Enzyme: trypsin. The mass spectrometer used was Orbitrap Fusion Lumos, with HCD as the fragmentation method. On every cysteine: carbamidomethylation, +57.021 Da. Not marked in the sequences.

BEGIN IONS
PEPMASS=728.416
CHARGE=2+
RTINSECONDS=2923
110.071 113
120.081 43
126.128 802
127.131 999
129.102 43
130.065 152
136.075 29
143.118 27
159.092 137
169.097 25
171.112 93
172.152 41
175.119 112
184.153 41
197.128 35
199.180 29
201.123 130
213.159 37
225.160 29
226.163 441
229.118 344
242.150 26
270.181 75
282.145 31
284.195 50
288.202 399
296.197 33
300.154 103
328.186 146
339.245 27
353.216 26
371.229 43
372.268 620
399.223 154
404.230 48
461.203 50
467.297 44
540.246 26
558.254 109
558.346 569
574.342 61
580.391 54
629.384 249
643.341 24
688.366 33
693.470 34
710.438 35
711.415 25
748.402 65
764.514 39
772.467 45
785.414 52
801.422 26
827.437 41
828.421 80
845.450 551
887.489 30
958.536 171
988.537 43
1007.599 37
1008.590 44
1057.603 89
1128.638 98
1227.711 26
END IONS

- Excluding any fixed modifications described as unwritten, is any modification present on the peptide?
  The answer is no.

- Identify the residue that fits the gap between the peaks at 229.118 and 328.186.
  Spacing 99.068 -> valine (V), residue mass 99.068.

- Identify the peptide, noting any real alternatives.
  VEVAVLPPFTDIR 0.99

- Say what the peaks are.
  y1 at 175.119; y2 at 288.202; y6 at 748.402; y7 at 845.450; y8 at 958.536; y9 at 1057.603; y10 at 1128.638; y11 at 1227.711; b2 at 229.118; b3 at 328.186; b4 at 399.223; y7-H2O at 827.437; y7-NH3 at 828.421; a2 at 201.123; a4 at 371.229; int. VAV at 270.181; int. EVA-H2O at 282.145; int. AVL at 284.195; int. EVA at 300.154; int. PFTD at 461.203; int. PPFTD at 558.254; F immonium at 120.081

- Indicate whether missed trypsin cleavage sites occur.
  The peptide contains none.

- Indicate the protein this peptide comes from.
  Triosephosphate isomerase (tpiA, A0AA45L4V1), residues 39 to 51.

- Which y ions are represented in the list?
  y1, y2, y6, y7, y8, y9, y10 and y11.

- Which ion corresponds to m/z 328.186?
  You are looking at b3 at m/z 328.186, which corresponds to the first 3 residues (VEV), charge 1+.